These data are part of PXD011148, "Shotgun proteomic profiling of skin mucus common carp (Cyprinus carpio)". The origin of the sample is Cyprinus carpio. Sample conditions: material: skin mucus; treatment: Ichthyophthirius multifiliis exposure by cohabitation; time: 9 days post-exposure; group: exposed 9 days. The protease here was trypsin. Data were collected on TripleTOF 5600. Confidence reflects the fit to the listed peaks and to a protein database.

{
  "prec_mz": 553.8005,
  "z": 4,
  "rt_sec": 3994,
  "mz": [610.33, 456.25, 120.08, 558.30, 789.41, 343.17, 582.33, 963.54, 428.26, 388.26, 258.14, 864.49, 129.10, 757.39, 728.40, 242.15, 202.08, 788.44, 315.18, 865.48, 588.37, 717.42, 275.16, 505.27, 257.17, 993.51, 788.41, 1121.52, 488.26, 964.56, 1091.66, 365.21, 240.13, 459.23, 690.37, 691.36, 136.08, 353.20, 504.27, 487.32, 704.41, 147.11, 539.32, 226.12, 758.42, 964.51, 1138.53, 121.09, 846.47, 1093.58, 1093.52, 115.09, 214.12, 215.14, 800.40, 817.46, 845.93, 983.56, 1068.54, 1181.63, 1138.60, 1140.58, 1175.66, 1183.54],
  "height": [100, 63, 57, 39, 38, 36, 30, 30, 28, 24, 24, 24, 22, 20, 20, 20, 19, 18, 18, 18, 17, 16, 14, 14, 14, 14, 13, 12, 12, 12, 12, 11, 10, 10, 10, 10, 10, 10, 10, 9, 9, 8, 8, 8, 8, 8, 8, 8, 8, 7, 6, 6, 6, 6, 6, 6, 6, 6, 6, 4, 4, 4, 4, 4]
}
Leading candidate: GRELPGFSNYKVFETVLQK (99%)
Calculated mass: 2211.1688 Da
Error: +1.8 ppm
Share of listed intensity explained: 60%
Backbone bonds with an ion: 12 of 18
Order not fixed by the main ion series: G1-E3, P5-G6, S8-Y10, L17-Q18
Labelled peaks: 610.33 [b6], 456.25 [b4], 120.08 [imm F], 343.17 [b3], 582.33 [a6], 963.54 [y8], 428.26 [a4], 388.26 [y3], 258.14 [y2-NH3], 864.49 [y7], 129.10 [y1-H2O], 757.39 [b7], 728.40 [y12(2+)], 242.15 [internal LQ], 202.08 [internal SN], 315.18 [a3], 588.37 [y5], 717.42 [y6], 1121.52 [b10], 1091.66 [y9], 487.32 [y4], 147.11 [y1], 846.47 [y7-H2O]